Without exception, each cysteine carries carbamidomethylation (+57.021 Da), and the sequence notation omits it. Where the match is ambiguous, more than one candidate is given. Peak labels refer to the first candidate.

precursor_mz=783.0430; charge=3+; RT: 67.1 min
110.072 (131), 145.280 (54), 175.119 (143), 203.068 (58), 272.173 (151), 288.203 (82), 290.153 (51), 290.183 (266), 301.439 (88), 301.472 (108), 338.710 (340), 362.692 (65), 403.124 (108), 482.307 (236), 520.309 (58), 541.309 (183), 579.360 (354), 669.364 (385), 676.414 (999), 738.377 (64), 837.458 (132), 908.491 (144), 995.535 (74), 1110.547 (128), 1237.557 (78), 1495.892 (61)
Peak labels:
* 175.119 = y1
* 203.068 = SD internal
* 272.173 = y2
* 290.183 = y5++
* 338.710 = y6++
* 482.307 = y4
* 541.309 = b5
* 579.360 = y5
* 669.364 = b6
* 676.414 = y6
* 837.458 = b8
* 908.491 = b9
* 995.535 = b10
* 1110.547 = b11
* 1237.557 = y11
Ranking:
1. IVRGDQPAASDSDDDEPPPLPR (99%)
Modifications: none
Molecular formula: C98H155N29O38
Theoretical neutral mass: 2346.1088 Da
Error: -0.7 ppm
Matched intensity: 81%
Bonds covered: 11 of 21
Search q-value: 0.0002

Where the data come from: The sample under study is from Sus scrofa domesticus. Protease: trypsin. The fragmentation method was HCD, and the measurements were made on Q Exactive HF.